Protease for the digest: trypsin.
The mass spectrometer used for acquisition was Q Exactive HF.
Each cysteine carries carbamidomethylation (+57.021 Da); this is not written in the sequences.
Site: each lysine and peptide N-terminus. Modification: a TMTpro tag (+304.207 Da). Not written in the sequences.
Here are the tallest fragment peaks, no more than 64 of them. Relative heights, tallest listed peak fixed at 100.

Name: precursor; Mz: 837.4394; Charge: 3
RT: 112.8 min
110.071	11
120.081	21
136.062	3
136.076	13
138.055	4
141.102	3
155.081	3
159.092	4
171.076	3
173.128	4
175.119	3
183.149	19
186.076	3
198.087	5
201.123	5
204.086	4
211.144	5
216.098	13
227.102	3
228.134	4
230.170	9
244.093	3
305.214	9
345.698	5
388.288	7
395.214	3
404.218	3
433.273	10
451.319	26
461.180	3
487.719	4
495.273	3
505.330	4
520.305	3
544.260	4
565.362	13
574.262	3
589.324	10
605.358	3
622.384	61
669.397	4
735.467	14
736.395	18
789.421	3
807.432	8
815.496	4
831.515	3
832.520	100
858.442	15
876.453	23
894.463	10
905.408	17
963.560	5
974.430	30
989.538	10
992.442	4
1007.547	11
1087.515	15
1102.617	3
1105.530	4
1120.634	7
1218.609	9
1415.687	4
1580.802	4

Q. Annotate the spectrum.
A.
y1+ +K	451.319
y2+ +N	565.362
y3+ +G	622.384
y4+ +I	735.467
y5+ +P	832.520
y6+ +M	963.560
b1+ +Q	433.273
b2+ +S	520.305
b5+ +S[Phospho]FA	905.408
b6+ +S	992.442
b7+ +L	1105.530
b8+ +L	1218.609
y3-NH3+	605.358
y5-NH3+	815.496
b3-H3PO4+	589.324
b4-H3PO4+	736.395
b5-H3PO4+	807.432
b6-H3PO4+	894.463
b6-H2O+	974.430
b7-H3PO4+	1007.547
b7-H2O+	1087.515
b8-H3PO4+	1120.634
b10-H2O+	1415.687
b12-H3PO4+	1580.802
internal SL-CO	173.128
internal PI-CO	183.149
internal NT-H2O	198.087
internal SL	201.123
internal PI	211.144
internal NT	216.098
internal LN	228.134
internal NTNM	461.180
imm F	120.081
tag ion	305.214

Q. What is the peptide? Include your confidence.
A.
1. QSS[Phospho]FASLLNTNMPIGNK (95%)

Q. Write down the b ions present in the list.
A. b1, b2, b5, b6, b7 and b8.

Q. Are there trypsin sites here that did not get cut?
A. The peptide contains none.

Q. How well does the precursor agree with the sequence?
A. Against the calculated m/z of 837.4372, the error is +2.7 ppm.

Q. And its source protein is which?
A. Ubiquitin carboxyl-terminal hydrolase 34 (Usp34, A0A8I5ZVK3), residues 485 to 501.